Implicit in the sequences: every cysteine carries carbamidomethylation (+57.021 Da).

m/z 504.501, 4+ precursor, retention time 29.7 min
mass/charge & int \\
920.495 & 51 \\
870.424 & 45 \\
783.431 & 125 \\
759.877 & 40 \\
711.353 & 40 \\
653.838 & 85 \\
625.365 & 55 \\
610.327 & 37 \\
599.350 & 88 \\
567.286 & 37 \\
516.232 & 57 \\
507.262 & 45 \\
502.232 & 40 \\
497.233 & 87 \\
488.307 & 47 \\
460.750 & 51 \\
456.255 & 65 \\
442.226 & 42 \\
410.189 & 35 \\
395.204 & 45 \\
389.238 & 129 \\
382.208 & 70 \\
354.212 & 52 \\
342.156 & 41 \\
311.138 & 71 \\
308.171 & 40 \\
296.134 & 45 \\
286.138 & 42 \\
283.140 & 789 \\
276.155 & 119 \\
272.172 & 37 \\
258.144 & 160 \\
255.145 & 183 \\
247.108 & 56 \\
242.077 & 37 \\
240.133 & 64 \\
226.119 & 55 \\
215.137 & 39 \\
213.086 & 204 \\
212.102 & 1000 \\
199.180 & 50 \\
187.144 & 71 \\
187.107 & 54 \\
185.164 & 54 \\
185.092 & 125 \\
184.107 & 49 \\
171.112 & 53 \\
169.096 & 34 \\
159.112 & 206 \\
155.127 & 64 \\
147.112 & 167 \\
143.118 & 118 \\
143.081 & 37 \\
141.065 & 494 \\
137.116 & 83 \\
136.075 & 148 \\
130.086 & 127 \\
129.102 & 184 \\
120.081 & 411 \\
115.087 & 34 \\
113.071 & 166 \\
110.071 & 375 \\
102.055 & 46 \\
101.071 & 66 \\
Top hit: (+26)-GGAAVDPDSGLEHSAHVLEK
Confidence in the match: very likely, 90%
Calculated mass: 2013.9756 Da; Backbone bonds with an ion: 15 of 19; From protein: Poly [ADP-ribose] polymerase 1 (PARP1, P09874)
Identified fragments: 102.055 -> imm E; 110.071 -> imm H; 113.071 -> a2; 115.087 -> int. AA-CO; 129.102 -> y1-H2O; 130.086 -> y1-NH3; 141.065 -> b2; 143.081 -> int. AA; 143.118 -> int. AV-CO; 147.112 -> y1; 171.112 -> int. AV; 184.107 -> a3; 185.092 -> int. DP-CO; 212.102 -> b3; 213.086 -> int. DP; 255.145 -> a4; 258.144 -> y2-H2O; 276.155 -> y2; 283.140 -> b4; 286.138 -> int. AVD; 296.134 -> int. HSA; 308.171 -> int. AHV; 354.212 -> a5; 382.208 -> b5; 389.238 -> y3; 395.204 -> int. SAHV; 460.750 -> y8^2+; 488.307 -> y4; 497.233 -> b6; 610.327 -> y11^2+; 625.365 -> y5; 653.838 -> y12^2+; 711.353 -> y13^2+; 759.877 -> y14^2+; 783.431 -> y7; 870.424 -> b18^2+; 920.495 -> y8

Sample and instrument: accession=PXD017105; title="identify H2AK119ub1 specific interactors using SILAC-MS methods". Taxon: Homo sapiens. Recorded for this sample: strain: HEK293T; material: nuclear extract pull-down; extract: mononucleosome pull-down, in-gel digest; bait: H2AK119ub1 mononucleosome and unmodified H2A mononucleosome mixed. Digestion was done with trypsin. Mass spectrometer Q Exactive, fragmentation HCD.